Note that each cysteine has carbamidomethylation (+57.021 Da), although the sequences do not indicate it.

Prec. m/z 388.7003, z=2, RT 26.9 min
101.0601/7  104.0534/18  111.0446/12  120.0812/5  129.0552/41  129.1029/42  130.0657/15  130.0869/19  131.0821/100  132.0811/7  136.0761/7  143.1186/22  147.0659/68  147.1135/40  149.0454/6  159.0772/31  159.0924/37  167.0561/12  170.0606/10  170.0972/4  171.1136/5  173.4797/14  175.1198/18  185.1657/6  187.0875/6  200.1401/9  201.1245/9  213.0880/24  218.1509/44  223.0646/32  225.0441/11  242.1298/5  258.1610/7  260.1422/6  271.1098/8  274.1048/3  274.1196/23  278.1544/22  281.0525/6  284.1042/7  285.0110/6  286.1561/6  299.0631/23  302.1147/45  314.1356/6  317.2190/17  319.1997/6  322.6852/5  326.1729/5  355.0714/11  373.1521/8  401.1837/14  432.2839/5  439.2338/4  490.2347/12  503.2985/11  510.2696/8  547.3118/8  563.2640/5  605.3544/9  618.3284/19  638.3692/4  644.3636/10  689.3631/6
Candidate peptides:
- SADWVAK: 99%
Mods: none
Molecular formula: C35H53N9O11
Precursor mass error: -0.5 ppm
Matched intensity: 40%
Cleavages seen: 6 of 6
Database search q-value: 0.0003
Species: Nitratidesulfovibrio vulgaris
Precursor neutral mass: 775.386 Da
Annotated peaks: 129.1029: y1-18 | 130.0869: y1-17 | 131.0821: a2 | 147.1135: y1 | 159.0772: b2 | 159.0924: W immonium | 200.1401: y2-18 | 201.1245: y2-17 | 218.1509: y2 | 274.1048: b3 | 317.2190: y3 | 373.1521: ADW internal | 401.1837: DWV internal | 503.2985: y4 | 618.3284: y5 | 689.3631: y6

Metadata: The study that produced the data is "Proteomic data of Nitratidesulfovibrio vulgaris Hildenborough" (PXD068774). This sample is of Nitratidesulfovibrio vulgaris str. Hildenborough origin. The sample: strain: Hildenborough DSM 644; material: whole cell pellet; treatment: no sulfamethoxazole; dose: 0 µM; medium: hydrogen, acetate, sulfate; time: day 31, late stationary phase; extract: tryptic digest of crude extract. Proteolysis: trypsin. Run on Orbitrap Fusion, fragmented with HCD.